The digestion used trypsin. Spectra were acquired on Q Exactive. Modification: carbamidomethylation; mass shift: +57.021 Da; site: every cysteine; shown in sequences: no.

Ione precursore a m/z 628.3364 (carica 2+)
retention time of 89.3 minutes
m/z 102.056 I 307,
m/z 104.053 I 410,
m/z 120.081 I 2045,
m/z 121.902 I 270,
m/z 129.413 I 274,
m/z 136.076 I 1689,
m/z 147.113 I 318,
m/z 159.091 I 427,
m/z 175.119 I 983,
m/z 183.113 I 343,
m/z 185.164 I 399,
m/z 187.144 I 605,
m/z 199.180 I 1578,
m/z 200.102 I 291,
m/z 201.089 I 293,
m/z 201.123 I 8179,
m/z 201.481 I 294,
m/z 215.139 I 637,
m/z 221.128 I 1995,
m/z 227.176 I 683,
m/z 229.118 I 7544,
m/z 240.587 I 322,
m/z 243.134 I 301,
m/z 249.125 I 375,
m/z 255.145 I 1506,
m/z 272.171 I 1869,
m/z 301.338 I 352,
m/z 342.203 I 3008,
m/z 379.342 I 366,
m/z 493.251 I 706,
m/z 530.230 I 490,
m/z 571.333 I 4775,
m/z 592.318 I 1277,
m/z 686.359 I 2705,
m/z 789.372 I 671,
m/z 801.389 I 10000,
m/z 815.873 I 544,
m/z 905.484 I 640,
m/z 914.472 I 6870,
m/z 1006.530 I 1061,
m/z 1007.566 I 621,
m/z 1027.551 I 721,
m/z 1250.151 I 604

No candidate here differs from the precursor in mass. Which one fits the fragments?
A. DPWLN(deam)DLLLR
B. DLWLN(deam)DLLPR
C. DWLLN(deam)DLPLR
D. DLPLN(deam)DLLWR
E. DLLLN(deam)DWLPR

E - DLLLN(deam)DWLPR. How many b and y ions match? 1 for A, 4 for B, 1 for C, 3 for D and 9 for E.

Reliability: firm
Assignments:
- y6, 801.39
- a2, 201.12
- b2, 229.12
- y7, 914.47
- y4, 571.33
- b3, 342.20
- y5, 686.36
- y2, 272.17
- internal LL-CO, 199.18
- y2-NH3, 255.15
- y1, 175.12
- y8, 1027.55
- internal LL, 227.18
- Imm-W, 159.09